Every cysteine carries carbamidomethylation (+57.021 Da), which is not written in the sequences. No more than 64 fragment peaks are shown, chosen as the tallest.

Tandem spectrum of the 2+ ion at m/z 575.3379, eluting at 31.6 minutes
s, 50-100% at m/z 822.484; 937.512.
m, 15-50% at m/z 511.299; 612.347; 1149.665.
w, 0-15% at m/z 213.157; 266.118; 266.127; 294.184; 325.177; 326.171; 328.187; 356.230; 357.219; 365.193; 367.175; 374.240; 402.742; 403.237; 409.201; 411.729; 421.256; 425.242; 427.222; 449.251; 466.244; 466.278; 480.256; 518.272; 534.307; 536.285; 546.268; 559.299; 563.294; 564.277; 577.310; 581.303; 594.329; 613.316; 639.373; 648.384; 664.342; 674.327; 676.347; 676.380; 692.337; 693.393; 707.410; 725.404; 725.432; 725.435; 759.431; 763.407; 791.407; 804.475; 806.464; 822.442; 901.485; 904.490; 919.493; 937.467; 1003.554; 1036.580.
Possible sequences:
1. LVDPLTHQVK (secure, 99%)
Modified residues: none
Molecular formula: C52H88N14O15
Error: +5.1 ppm
Matched intensity: 79%
Cleavages seen: 9 of 9
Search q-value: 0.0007
Neutral mass: 1148.661 Da
Cleavage: one end was not made by the enzyme
Stretches of unproven order: none
Peaks accounted for: [(213.157, "b2+"), (266.127, "int HQ"), (326.171, "int DPL"), (328.187, "b3+"), (356.230, "y3-H2O+"), (365.193, "int HQV"), (367.175, "int THQ"), (374.240, "y3+"), (402.742, "y7-H2O++"), (403.237, "y7-NH3++"), (425.242, "b4+"), (427.222, "int DPLT"), (449.251, "int PLTH"), (466.244, "int THQV"), (480.256, "int LTHQ"), (511.299, "y4+"), (577.310, "int PLTHQ"), (612.347, "y5+"), (639.373, "b6+"), (676.380, "int PLTHQV"), (725.432, "y6+"), (804.475, "y7-H2O+"), (822.484, "y7+"), (904.490, "b8+"), (919.493, "y8-H2O+"), (937.512, "y8+"), (1003.554, "b9+"), (1036.580, "y9+"), (1149.665, "parent+")]

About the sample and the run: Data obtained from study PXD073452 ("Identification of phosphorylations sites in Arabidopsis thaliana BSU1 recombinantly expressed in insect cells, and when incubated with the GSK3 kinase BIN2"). Origin (species): Arabidopsis thaliana. The peptides result from digestion with chymotrypsin.